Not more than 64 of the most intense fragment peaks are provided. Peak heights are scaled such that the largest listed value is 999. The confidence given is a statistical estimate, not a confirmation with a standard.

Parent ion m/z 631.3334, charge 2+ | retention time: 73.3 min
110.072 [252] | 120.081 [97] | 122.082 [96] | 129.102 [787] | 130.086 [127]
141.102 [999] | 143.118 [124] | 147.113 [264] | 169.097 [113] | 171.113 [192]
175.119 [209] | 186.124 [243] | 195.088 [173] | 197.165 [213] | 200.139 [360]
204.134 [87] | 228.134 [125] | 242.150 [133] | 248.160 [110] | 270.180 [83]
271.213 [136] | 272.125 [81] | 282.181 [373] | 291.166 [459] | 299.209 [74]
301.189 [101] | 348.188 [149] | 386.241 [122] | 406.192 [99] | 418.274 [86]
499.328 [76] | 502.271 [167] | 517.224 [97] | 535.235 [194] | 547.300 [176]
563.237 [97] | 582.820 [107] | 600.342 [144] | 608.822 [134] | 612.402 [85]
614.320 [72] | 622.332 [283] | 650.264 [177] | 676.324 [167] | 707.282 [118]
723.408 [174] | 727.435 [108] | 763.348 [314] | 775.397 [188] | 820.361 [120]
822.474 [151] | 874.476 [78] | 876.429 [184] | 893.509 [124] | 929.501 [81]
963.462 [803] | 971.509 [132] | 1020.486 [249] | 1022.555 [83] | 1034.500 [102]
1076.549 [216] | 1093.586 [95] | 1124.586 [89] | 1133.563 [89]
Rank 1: (cam)-KLSIIDEDGSK
Posterior probability: 0.65
Not ruled out: K(cam)LSIIDEDGSK, 0.25
The site of the modification is ambiguous.
Peak labels, assuming the first: y1-H2O at 129.102; y1-NH3 at 130.086; y1 at 147.113; b1 at 186.124; a2 at 271.213; b2-NH3 at 282.181; y3 at 291.166; b2 at 299.209; b3 at 386.241; y4 at 406.192; b4 at 499.328; y5-H2O at 517.224; y5 at 535.235; b5 at 612.402; precursor-H2O++ at 622.332; y6 at 650.264; b6 at 727.435; y7 at 763.348; y8 at 876.429; y9 at 963.462; b8 at 971.509; y10 at 1076.549

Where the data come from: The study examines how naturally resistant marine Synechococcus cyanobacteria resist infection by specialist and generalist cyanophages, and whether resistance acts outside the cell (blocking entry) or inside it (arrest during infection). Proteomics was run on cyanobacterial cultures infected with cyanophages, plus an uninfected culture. Recorded for this sample: organism: Synechococcus; treatment: uninfected. The peptides result from digestion with trypsin. MS/MS on Q Exactive, fragmentation by HCD.